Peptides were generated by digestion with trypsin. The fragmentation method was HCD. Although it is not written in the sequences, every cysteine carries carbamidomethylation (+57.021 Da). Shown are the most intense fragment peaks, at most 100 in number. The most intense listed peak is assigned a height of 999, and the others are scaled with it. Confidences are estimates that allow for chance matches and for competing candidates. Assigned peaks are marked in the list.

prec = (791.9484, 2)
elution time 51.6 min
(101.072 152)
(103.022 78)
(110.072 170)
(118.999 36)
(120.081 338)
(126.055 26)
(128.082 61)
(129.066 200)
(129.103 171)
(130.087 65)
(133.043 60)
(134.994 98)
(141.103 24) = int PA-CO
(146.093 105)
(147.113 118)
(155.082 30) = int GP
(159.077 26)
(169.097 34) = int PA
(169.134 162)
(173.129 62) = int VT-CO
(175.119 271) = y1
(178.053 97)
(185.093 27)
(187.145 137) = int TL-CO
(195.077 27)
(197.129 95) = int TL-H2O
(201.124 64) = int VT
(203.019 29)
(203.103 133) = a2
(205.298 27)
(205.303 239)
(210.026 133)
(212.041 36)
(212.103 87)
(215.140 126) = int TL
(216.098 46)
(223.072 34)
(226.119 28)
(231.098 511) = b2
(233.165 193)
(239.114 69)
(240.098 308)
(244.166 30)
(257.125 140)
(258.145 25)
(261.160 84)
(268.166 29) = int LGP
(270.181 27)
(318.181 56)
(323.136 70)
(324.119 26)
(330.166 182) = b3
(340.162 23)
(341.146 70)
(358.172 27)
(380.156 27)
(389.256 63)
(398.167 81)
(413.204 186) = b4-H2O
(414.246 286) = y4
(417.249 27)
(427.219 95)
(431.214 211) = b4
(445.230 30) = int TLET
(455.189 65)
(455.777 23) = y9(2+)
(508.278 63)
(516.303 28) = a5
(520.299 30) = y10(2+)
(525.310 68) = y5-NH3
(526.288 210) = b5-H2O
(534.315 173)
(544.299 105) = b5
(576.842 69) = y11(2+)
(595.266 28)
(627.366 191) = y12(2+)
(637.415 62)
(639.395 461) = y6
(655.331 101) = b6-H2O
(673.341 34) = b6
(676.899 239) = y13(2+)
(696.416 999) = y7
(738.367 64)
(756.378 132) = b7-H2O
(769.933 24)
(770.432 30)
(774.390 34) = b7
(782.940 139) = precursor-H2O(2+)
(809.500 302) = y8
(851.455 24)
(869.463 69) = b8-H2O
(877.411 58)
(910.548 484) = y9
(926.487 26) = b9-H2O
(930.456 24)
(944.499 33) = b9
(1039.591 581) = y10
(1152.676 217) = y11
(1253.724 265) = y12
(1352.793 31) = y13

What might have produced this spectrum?
TEVTLETLGPKPAAR - 99%

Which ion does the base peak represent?
The identity of the m/z 696.416 peak is y7: the last 7 residues (GPKPAAR), charge 1+.